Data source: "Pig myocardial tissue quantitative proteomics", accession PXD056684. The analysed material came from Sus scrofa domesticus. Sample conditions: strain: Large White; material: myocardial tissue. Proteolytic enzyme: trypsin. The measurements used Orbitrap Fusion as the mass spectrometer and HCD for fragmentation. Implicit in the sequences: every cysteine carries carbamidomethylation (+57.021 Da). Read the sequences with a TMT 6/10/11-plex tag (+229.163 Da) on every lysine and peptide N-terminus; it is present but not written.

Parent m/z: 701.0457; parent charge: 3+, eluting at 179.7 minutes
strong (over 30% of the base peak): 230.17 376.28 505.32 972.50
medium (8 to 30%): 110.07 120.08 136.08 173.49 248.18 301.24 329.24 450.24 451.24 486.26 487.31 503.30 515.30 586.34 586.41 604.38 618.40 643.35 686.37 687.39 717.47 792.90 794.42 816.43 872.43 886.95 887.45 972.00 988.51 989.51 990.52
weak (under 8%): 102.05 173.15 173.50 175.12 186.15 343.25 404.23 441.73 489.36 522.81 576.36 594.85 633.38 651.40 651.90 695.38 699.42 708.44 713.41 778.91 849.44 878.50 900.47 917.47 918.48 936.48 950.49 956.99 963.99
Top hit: unknown
Precursor neutral mass: 2100.115 Da